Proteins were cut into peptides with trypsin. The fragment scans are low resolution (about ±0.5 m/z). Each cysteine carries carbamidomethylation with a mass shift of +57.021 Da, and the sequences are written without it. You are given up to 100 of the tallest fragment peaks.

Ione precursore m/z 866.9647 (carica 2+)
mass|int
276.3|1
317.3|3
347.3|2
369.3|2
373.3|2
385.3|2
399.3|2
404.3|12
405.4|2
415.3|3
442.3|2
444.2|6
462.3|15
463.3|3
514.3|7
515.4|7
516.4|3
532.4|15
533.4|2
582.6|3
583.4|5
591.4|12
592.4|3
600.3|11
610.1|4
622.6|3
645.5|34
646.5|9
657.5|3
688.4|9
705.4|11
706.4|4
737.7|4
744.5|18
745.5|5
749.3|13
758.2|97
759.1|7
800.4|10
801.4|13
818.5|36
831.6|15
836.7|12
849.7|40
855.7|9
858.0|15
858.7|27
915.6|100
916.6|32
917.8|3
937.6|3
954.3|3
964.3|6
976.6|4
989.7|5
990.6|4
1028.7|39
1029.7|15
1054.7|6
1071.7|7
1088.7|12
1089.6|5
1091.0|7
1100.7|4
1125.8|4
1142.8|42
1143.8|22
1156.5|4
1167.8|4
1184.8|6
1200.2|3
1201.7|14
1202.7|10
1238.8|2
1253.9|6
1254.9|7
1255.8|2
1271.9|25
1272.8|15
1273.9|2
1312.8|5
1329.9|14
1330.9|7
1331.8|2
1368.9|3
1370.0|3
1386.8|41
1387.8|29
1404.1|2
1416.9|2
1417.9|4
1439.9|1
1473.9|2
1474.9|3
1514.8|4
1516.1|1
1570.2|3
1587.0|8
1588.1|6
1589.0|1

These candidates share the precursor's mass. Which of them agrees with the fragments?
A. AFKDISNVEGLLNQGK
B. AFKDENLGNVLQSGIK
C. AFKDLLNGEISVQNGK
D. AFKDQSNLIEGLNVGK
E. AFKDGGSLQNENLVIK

B, i.e. AFKDENLGNVLQSGIK. Tally of matched b and y ions: 10 for A, 27 for B, 10 for C, 10 for D and 10 for E.

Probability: 99%
Peak annotations:
317.3	y3
347.3	b3
404.3	y4
405.4	y4 isotope
444.2	b4-H2O
462.3	b4
463.3	b4 isotope
514.3	y5-H2O
532.4	y5
533.4	y5 isotope
591.4	b5
592.4	b5 isotope
645.5	y6
646.5	y6 isotope
688.4	b6-NH3
705.4	b6
706.4	b6 isotope
744.5	y7
745.5	y7 isotope
758.2	y14^2
800.4	b7-H2O
801.4	b7-NH3
818.5	b7
831.6	y15^2
858.0	precursor-H2O^2
915.6	y9
916.6	y9 isotope
989.7	b9
1028.7	y10
1029.7	y10 isotope
1071.7	b10-NH3
1088.7	b10
1089.6	b10 isotope
1142.8	y11
1143.8	y11 isotope
1184.8	b11-NH3
1201.7	b11
1202.7	b11 isotope
1271.9	y12
1272.8	y12 isotope
1312.8	b12-NH3
1368.9	y13-H2O
1386.8	y13
1387.8	y13 isotope
1416.9	b13
1514.8	y14
1587.0	b15
1588.1	b15 isotope